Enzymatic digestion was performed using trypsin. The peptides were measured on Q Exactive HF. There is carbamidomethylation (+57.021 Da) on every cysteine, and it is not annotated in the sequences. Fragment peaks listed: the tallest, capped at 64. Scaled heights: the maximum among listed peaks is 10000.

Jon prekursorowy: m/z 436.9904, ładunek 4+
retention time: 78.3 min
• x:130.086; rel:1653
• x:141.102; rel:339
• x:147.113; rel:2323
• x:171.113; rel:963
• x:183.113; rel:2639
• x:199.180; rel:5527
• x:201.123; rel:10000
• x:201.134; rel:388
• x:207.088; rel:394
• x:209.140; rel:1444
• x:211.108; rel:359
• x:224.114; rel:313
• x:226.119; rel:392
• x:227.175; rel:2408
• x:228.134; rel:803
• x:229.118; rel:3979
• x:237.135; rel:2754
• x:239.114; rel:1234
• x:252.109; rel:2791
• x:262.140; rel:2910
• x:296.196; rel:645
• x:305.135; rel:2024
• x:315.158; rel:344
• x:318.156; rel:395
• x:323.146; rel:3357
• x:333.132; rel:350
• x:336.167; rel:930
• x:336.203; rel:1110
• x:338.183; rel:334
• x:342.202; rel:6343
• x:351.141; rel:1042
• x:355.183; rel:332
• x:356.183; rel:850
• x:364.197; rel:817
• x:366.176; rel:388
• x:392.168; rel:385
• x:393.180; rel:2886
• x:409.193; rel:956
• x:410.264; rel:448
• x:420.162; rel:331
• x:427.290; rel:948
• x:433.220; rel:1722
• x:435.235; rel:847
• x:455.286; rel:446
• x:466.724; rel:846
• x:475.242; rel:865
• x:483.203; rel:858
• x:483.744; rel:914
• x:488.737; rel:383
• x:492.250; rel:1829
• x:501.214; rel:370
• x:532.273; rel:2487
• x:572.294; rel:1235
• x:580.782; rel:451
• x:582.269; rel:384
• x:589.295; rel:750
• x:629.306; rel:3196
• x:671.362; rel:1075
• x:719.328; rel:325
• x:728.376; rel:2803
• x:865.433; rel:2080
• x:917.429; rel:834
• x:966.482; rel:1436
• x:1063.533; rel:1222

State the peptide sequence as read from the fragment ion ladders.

Charge 4+ and m/z 436.9904 put the neutral mass of the precursor at 1743.932 Da.

Series: y; read from: C-terminus; start: water plus a proton (19.018):
y1 147.113: +128.095 = K
y2 262.140: +115.027 = D
y3 393.180: +131.040 = M
y4 492.250: +99.070 = V
y5 629.306: +137.056 = H
y6 728.376: +99.070 = V
y7 865.433: +137.057 = H
y8 966.482: +101.049 = T
y9 1063.533: +97.051 = P
Whole peptide (MH+) minus the last y ion: 681.41 = unidentified residues

The b series is read from the N-terminus and starts from a proton (1.007):
b2 227.175: +226.168 = tentatively L/I + L/I
b3 342.202: +115.027 = D
b4 455.286: +113.084 = L/I

Between the cleavages of b 455.286 and y 1063.533, by the precursor mass: 227.13 = a gap (could be A + R, or L/I + N, or Q + V, in either order)

What the steps support is <gap 226.168>DL<gap 227.13>PTHVHVMDK; they leave the rest open. Read L as L or I.

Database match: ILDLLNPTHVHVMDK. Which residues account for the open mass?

Gap 226.168 -> IL (226.168)
Gap 227.13 -> LN (227.127)
Total: 1743.934 Da calculated, 1743.932 Da from the precursor.

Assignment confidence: firm, 99%
Fragment ions:
147.113  y1
262.140  y2
393.180  y3
492.250  y4
629.306  y5
315.158  y5++
728.376  y6
865.433  y7
433.220  y7++
966.482  y8
483.744  y8++
1063.533  y9
532.273  y9++
355.183  y9+++
589.295  y10++
227.175  b2
342.202  b3
455.286  b4
130.086  y1-NH3
580.782  y10-NH3++
199.180  a2
427.290  a4
201.123  LD-CO internal
209.140  HV-CO internal
228.134  LN internal
229.118  LD internal
237.135  HV internal
239.114  TH internal
318.156  PTH-H2O internal
336.167  PTH internal
336.203  VHV internal
338.183  THV internal
435.235  PTHV internal
475.242  THVH internal
483.203  HVMD internal
572.294  PTHVH internal
671.362  PTHVHV internal